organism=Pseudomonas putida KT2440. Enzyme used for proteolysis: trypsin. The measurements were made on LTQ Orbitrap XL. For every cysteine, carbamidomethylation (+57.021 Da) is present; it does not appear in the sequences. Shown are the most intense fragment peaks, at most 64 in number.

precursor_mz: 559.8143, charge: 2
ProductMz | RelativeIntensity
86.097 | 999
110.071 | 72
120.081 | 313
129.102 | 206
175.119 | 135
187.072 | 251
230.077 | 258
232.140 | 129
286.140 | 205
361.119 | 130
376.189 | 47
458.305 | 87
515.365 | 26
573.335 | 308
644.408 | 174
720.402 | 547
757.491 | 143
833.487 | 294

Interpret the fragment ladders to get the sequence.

A neutral mass of 1117.614 Da follows from the precursor at m/z 559.8143 with charge 2+.

The y ions, taken from the C-terminus, build up from water plus a proton (19.018):
y1 175.119: +156.101 = R
y2 232.140: +57.021 = G
y4 458.305: +226.165 = a mass that would fit L/I + L/I
y5 573.335: +115.030 = D
y6 720.402: +147.067 = F
y7 833.487: +113.085 = L/I
From the last y ion up to MH+: 285.13 = tentatively E + R, or V + W, order unknown

b ions, from the N-terminus, starting at a proton (1.007):
b(n) 187.072: +186.065 = tentatively W, or A + D, or E + G, order unknown
b(n) 286.140: +99.068 = V

Combined: <186.065>VLFD<226.165>GR. These steps give only the mass of each gap. Leu and Ile weigh the same, so both are written L.

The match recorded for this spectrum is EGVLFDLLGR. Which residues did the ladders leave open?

Gap 186.065 -> EG (186.064)
Gap 226.165 -> LL (226.168)
Its calculated mass is 1117.613 Da, and the precursor gives 1117.614.

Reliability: firm, 99%
Peak assignments: y1 +R = 175.119, y2 +G = 232.140, y4 +LL = 458.305, y5 +D = 573.335, y6 +F = 720.402, y7 +L = 833.487, b2 +EG = 187.072, b3 +V = 286.140, int. LFD = 376.189, Imm-L/I = 86.097, Imm-F = 120.081